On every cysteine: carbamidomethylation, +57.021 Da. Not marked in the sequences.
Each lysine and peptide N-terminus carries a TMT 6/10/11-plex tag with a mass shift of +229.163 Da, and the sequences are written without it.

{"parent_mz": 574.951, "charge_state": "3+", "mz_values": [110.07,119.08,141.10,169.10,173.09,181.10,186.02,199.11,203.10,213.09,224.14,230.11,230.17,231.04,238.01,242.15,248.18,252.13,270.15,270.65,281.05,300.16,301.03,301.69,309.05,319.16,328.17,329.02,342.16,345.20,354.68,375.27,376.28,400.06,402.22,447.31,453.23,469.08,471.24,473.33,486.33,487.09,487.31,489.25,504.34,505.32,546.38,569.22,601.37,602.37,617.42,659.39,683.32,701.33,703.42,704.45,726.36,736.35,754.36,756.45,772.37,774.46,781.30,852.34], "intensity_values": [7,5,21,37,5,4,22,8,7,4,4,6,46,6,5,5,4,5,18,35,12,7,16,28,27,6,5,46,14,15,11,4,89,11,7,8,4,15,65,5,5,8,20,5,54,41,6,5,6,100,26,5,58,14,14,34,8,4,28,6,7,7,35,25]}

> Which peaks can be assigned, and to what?
141.10 internal AP-CO, 169.10 internal AP, 173.09 internal AT, 181.10 internal TP-H2O, 199.11 internal TP, 213.09 internal PD, 230.17 whole tag, 252.13 internal PAT-H2O, 270.15 internal PAT, 301.69 y3++, 345.20 b1, 376.28 y1, 402.22 b2, 471.24 b3-H3PO4, 487.31 y2-H2O, 505.32 y2, 569.22 b3, 602.37 y3, 683.32 b5-H3PO4, 703.42 y4, 754.36 b6-H3PO4, 756.45 y5-H2O, 774.46 y5, 781.30 b5, 852.34 b6

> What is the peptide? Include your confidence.
* DGS(ph)PDAPATPEK [99%]

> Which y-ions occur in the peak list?
y1, y2, y3, y4 and y5.

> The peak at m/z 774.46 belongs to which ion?
Peak m/z 774.46 -> y5: the last 5 residues (ATPEK), charge 1+.

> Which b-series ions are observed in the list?
b1, b2, b3, b5 and b6.

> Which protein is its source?
Microtubule-associated protein 2 (Map2, P20357), residues 1350 to 1361.